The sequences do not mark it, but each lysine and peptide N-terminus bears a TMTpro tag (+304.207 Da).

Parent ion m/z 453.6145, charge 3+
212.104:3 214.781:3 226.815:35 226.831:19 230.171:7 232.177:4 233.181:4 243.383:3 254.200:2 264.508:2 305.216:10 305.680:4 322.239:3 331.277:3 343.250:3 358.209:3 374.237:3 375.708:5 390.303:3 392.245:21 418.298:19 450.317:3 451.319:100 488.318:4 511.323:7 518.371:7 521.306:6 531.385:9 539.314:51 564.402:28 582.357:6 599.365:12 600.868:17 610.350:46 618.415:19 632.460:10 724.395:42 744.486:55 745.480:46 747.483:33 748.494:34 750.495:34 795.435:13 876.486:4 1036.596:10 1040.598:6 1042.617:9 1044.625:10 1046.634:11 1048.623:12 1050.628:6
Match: SFANALK [very high, 99%]
PTMs: only the fixed ones; Molecular formula: C50[13C]14H105N11[15N]4O16; Matched intensity: 43%; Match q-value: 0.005; Taxon: Bdellovibrio bacteriovorus; Residues whose order the peaks leave open: none
Ions assigned: y1 451.319 | b2 539.314 | b3 610.350 | b4 724.395 | y2 564.402 | b1 392.245 | y3-NH3 618.415 | b5 795.435 | tag ion 305.216 | a2 511.323 | a3 582.357 | b2-H2O 521.306

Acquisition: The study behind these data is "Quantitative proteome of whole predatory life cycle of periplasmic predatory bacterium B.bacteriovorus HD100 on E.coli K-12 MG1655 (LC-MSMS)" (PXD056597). Derived from Bdellovibrio bacteriovorus HD100. Experimental condition: strain: HD100 and K-12 MG1655; material: cell pellet; genotype: wild type; medium: Ca/HEPES buffer. Peptides were produced with trypsin as the protease. Acquired on Orbitrap Fusion Lumos.